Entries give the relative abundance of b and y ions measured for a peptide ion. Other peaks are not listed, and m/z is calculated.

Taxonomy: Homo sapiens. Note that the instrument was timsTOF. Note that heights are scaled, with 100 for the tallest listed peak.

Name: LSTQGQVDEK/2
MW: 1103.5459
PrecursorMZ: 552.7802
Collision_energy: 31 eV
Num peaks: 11
276.155 100 y2
391.182 55 y3
490.251 71 y4
615.310 45 b6
618.309 47 y5
675.331 72 y6
803.389 39 y7
829.405 58 b8
904.437 60 y8
958.448 49 b9
991.469 38 y9

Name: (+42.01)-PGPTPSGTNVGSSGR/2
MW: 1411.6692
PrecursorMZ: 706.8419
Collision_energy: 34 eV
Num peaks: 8
463.226 19 y5
562.294 34 y6
676.337 24 y7
777.385 20 y8
834.406 22 y9
921.438 22 y10
1018.491 100 y11
1216.592 29 y13

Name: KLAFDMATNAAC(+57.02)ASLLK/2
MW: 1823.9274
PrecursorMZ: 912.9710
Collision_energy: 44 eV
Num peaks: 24
260.197 16 y2
313.223 51 b3
460.292 100 b4
460.313 47 y4
531.350 56 y5
575.319 99 b5
691.381 51 y6
706.359 41 b6
762.418 48 y7
777.396 42 b7
833.455 55 y8
878.444 44 b8
947.498 30 y9
1048.546 23 y10
1063.524 22 b10
1119.583 34 y11
1250.623 29 y12
1365.629 30 b13
1365.650 35 y13
1452.661 45 b14
1512.719 32 y14
1565.745 24 b15
1583.756 42 y15
1696.840 25 y16

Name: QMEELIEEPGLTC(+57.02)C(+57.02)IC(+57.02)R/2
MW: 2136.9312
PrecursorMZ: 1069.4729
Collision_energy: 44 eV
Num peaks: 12
335.150 92 y2
518.192 38 b4
631.276 73 b5
744.360 33 b6
869.343 44 y6
873.402 36 b7
1002.445 64 b8
1039.448 57 y8
1136.501 100 y9
1265.544 62 y10
1394.586 62 y11
1507.670 16 y12

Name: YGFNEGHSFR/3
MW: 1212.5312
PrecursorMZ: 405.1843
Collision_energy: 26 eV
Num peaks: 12
302.154 19 y5^2+
322.187 30 y2
368.160 40 b3
409.219 82 y3
423.696 46 y7^2+
482.203 20 b4
497.230 35 y8^2+
525.741 42 y9^2+
546.278 16 y4
603.300 100 y5
732.342 33 y6
846.385 48 y7

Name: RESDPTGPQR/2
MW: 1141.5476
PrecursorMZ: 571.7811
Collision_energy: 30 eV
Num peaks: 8
286.151 44 b2
303.178 100 y2
457.252 61 y4
743.332 33 b7
770.379 22 y7
840.385 31 b8
857.411 22 y8
968.443 32 b9

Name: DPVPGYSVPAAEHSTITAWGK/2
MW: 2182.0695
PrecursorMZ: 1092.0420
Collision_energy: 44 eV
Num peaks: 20
204.134 54 y2
312.155 32 b3
390.214 100 y3
461.251 26 y4
466.230 18 b5
562.298 27 y5
629.293 63 b6
675.382 32 y6
716.325 31 b7
776.430 32 y7
815.393 23 b8
863.462 29 y8
912.446 27 b9
1000.521 19 y9
1129.564 38 y10
1183.563 15 b12
1200.601 18 y11
1368.691 26 y13
1467.759 20 y14
1554.791 9 y15

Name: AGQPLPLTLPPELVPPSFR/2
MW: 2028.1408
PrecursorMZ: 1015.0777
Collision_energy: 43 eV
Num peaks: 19
322.187 32 y2
354.177 17 b4
467.261 72 b5
506.272 15 y4
564.314 25 b6
603.325 100 y5
677.398 17 b7
702.393 9 y6
778.446 23 b8
815.477 15 y7
891.530 98 b9
1041.573 15 y9
1138.625 70 y10
1214.678 13 b12
1251.710 16 y11
1327.762 9 b13
1352.757 8 y12
1426.830 29 b14
1562.894 19 y14